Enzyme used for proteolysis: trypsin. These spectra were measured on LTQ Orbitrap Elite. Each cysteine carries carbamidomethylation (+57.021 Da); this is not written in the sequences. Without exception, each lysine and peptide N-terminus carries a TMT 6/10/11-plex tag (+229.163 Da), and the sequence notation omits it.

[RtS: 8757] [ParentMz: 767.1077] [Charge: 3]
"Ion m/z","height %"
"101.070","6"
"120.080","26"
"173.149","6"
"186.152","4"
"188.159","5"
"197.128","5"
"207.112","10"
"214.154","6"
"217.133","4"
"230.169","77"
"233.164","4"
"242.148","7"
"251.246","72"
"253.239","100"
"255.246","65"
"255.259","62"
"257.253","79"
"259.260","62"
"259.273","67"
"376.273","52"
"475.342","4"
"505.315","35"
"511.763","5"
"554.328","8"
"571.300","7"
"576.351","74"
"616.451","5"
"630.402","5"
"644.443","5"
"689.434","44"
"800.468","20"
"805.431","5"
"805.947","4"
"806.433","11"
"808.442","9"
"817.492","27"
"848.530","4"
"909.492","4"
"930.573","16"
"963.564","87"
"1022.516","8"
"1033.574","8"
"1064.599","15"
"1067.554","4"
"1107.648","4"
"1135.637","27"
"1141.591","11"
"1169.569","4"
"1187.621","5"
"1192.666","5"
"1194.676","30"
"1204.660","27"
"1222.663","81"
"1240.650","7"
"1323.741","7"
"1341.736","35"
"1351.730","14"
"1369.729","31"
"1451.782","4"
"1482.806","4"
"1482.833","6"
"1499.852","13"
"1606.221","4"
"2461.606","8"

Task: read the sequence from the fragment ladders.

In neutral form, the 3+ precursor at m/z 767.1077 has a mass of 2298.301 Da.

y ions read from the C-terminal end; the starting point is water plus a proton (19.018):
y1 376.273: +357.255 = K(+229.16)
y2 505.315: +129.042 = E
y3 576.351: +71.036 = A
y4 689.434: +113.083 = L/I
y5 817.492: +128.058 = Q
y6 930.573: +113.081 = L/I
y ion 1451.782: +521.209 = an unread stretch
From the last y ion up to MH+: 847.53 = an unread stretch

b series, read from the N-terminus, beginning at a proton (1.007):
b2 644.443: +643.436 = a gap that may be G + K(+229.16), after taking off the terminal +229.16 (this step gives no order)
b4 848.530: +204.087 = a gap that may be F + G (this step gives no order)
b5 963.564: +115.034 = D
b6 1064.599: +101.035 = T
b7 1135.637: +71.038 = A
b8 1222.663: +87.026 = S
b9 1369.729: +147.066 = F

The steps fix <643.436><204.087>DTASFLQLAEK, where a mass stands for residues that they leave open. L stands for leucine or isoleucine, which have the same mass.

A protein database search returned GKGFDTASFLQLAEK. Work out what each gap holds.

643.436: [+229.1629]-GK[+229.1629], 643.442 by calculation
204.087: GF, 204.090 by calculation
Calculated mass 2298.319 Da; observed 2298.301 Da.

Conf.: secure, 99%
Assigned peaks: 101.070 imm(Q), 120.080 imm(F), 214.154 internal-LQ-CO, 230.169 cleaved tag, 242.148 internal-LQ, 376.273 y1, 505.315 y2, 576.351 y3, 616.451 a2, 644.443 b2, 689.434 y4, 800.468 y5-NH3, 805.947 b11²⁺, 817.492 y5, 848.530 b4, 930.573 y6, 963.564 b5, 1064.599 b6, 1107.648 a7, 1135.637 b7, 1194.676 a8, 1204.660 b8-H2O, 1222.663 b8, 1351.730 b9-H2O, 1369.729 b9, 1451.782 y11, 1482.833 b10